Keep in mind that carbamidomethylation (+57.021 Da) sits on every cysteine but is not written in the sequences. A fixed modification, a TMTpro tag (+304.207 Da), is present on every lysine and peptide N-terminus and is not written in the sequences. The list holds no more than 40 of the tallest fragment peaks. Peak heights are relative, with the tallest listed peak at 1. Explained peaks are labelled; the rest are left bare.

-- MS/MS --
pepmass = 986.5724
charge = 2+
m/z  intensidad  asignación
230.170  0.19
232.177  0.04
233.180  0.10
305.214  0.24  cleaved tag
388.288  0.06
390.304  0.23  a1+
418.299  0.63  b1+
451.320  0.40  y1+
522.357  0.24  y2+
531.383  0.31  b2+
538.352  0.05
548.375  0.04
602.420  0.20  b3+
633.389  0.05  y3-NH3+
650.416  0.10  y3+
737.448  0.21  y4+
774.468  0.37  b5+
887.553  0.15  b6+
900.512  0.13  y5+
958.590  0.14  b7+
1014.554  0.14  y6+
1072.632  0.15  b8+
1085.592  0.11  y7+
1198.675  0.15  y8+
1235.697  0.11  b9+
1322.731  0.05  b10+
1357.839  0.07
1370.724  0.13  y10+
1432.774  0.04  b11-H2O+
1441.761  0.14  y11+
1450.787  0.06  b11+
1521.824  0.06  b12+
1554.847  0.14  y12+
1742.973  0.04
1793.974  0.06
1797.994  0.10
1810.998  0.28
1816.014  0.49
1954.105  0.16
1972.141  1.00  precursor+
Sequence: IIAGDLANYSQAK, probability 99%
PTMs: only the fixed ones; Chemical formula: C76[13C]14H148N18[15N]4O26; Monoisotopic mass: 1971.1286 Da; Error: +0.8 ppm; Explained intensity: 77%; Backbone bonds with an ion: 11 of 12; Protein: Sec1 family domain-containing protein 2 (SCFD2, A0A9F3QUB8); Neutral mass: 1971.130 Da; Stretches of unproven order: G4-D5

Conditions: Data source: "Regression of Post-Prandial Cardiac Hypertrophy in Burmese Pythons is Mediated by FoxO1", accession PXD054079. Material from Python bivittatus was analysed. Proteolysis: trypsin. Data acquired on Q Exactive HF-X. Peaks come from MaxQuant's processed lists, in which most multiply charged fragments are given as 1+.